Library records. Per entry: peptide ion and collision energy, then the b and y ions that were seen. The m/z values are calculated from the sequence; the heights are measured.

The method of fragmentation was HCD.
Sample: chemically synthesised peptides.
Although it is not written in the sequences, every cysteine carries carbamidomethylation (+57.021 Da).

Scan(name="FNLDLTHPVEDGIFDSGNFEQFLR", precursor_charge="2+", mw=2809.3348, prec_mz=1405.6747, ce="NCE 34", peakList=[(175.119, 0.547, "y(1)"), (262.119, 0.598, "b(2)"), (490.230, 0.339, "b(4)"), (563.330, 0.358, "y(4)"), (704.361, 0.186, "b(6)"), (841.420, 0.188, "b(7)"), (1097.537, 1.000, "y(9)"), (1359.633, 0.293, "y(11)"), (1529.738, 0.490, "y(13)"), (1644.765, 0.309, "y(14)"), (1969.929, 0.411, "y(17)"), (1971.908, 0.520, "b(18)")])

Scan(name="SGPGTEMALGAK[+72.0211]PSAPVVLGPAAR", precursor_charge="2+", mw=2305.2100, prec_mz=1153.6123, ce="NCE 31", peakList=[(175.119, 0.059, "y(1)"), (242.114, 0.004, "b(3)"), (246.156, 0.013, "y(2)"), (299.135, 0.013, "b(4)"), (317.193, 0.005, "y(3)"), (400.183, 0.048, "b(5)"), (414.246, 0.059, "y(4)"), (471.267, 0.189, "y(5)"), (529.225, 0.048, "b(6)"), (584.352, 0.102, "y(6)"), (660.266, 0.061, "b(7)"), (667.893, 0.005, "y(13) 2+"), (683.420, 0.061, "y(7)"), (703.412, 0.003, "y(14) 2+"), (731.303, 0.138, "b(8)"), (782.488, 0.002, "y(8)"), (788.464, 0.004, "y(16) 2+"), (844.387, 0.116, "b(9)"), (879.541, 0.163, "y(9)"), (901.408, 0.036, "b(10)"), (950.578, 0.025, "y(10)"), (972.445, 0.102, "b(11)"), (1037.610, 0.027, "y(11)"), (1066.556, 0.001, "b(23) 2+"), (1081.586, 0.063, "y(22) 2+"), (1110.096, 0.003, "y(23) 2+"), (1134.663, 1.000, "y(12)"), (1172.562, 0.130, "b(12)"), (1269.614, 0.004, "b(13)"), (1334.779, 0.236, "y(13)"), (1356.646, 0.001, "b(14)"), (1405.816, 0.077, "y(14)"), (1427.683, 0.014, "b(15)"), (1462.838, 0.338, "y(15)"), (1524.736, 0.001, "b(16)"), (1575.922, 0.118, "y(16)"), (1623.805, 0.001, "b(17)"), (1646.959, 0.066, "y(17)"), (1777.999, 0.032, "y(18)"), (1835.957, 0.001, "b(19)"), (1892.979, 0.002, "b(20)"), (1907.042, 0.002, "y(19)")])

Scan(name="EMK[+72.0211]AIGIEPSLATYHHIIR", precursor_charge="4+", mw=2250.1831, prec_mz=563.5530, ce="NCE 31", peakList=[(175.119, 1.000, "y(1)"), (231.107, 0.013, "b(3) 2+"), (269.677, 0.010, "y(4) 2+"), (280.161, 0.087, "y(6) 3+"), (288.203, 0.347, "y(2)"), (323.167, 0.112, "b(5) 2+"), (351.678, 0.051, "b(6) 2+"), (401.287, 0.210, "y(3)"), (408.220, 0.055, "b(7) 2+"), (419.738, 0.070, "y(6) 2+"), (436.579, 0.521, "y(11) 3+"), (461.206, 0.208, "b(3)"), (470.262, 0.203, "y(7) 2+"), (505.780, 0.590, "y(8) 2+"), (532.244, 0.210, "b(4)"), (538.346, 0.369, "y(4)"), (562.322, 0.495, "y(9) 2+"), (605.838, 0.552, "y(10) 2+"), (621.326, 0.035, "b(11) 2+"), (645.328, 0.161, "b(5)"), (654.365, 0.967, "y(11) 2+"), (664.374, 0.083, "y(17) 3+"), (675.405, 0.290, "y(5)"), (702.349, 0.512, "b(6)"), (718.886, 0.036, "y(12) 2+"), (815.433, 0.103, "b(7)"), (860.481, 0.062, "y(15) 2+"), (939.516, 0.305, "y(7)"), (944.476, 0.026, "b(8)"), (1010.553, 0.213, "y(8)"), (1041.529, 0.008, "b(9)"), (1123.637, 0.063, "y(9)"), (1210.669, 0.137, "y(10)"), (1307.722, 0.018, "y(11)")])

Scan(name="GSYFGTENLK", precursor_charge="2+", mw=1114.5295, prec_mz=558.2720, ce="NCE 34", peakList=[(145.061, 0.055, "b(2)"), (147.113, 0.246, "y(1)"), (260.197, 0.200, "y(2)"), (308.124, 0.104, "b(3)"), (374.240, 0.151, "y(3)"), (503.282, 0.068, "y(4)"), (604.330, 0.154, "y(5)"), (661.352, 1.000, "y(6)"), (808.420, 0.752, "y(7)"), (971.483, 0.088, "y(8)")])

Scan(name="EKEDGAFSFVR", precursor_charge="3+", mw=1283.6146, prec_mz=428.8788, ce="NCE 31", peakList=[(137.597, 0.001, "y(2) 2+"), (175.119, 0.275, "y(1)"), (194.097, 0.002, "b(3) 2+"), (211.132, 0.040, "y(3) 2+"), (254.648, 0.037, "y(4) 2+"), (258.145, 0.065, "b(2)"), (274.187, 0.258, "y(2)"), (315.640, 0.004, "b(6) 2+"), (328.182, 0.066, "y(5) 2+"), (363.700, 0.016, "y(6) 2+"), (387.187, 0.029, "b(3)"), (421.256, 0.469, "y(3)"), (449.725, 0.003, "y(8) 2+"), (506.225, 0.002, "b(9) 2+"), (508.288, 1.000, "y(4)"), (559.236, 0.020, "b(5)"), (578.293, 0.019, "y(10) 2+"), (630.273, 0.122, "b(6)"), (655.356, 0.312, "y(5)"), (726.393, 0.024, "y(6)"), (777.341, 0.029, "b(7)"), (864.373, 0.004, "b(8)")])

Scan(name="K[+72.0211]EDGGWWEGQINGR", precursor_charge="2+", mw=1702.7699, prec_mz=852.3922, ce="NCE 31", peakList=[(175.119, 0.610, "y(1)"), (232.140, 0.242, "y(2)"), (330.166, 0.412, "b(2)"), (346.183, 0.462, "y(3)"), (445.193, 0.208, "b(3)"), (459.267, 0.339, "y(4)"), (466.201, 0.045, "b(7) 2+"), (480.238, 0.064, "y(8) 2+"), (502.214, 0.135, "b(4)"), (559.233, 0.058, "b(9) 2+"), (559.236, 0.058, "b(5)"), (587.326, 0.176, "y(5)"), (630.299, 0.107, "y(11) 2+"), (644.347, 1.000, "y(6)"), (745.315, 0.136, "b(6)"), (773.390, 0.555, "y(7)"), (931.394, 0.075, "b(7)"), (959.469, 0.732, "y(8)"), (1117.458, 0.015, "b(9)"), (1145.549, 0.289, "y(9)"), (1202.570, 0.217, "y(10)"), (1245.517, 0.030, "b(10)"), (1259.592, 0.272, "y(11)"), (1358.601, 0.038, "b(11)"), (1374.619, 0.404, "y(12)"), (1503.661, 0.132, "y(13)"), (1529.666, 0.007, "b(13)")])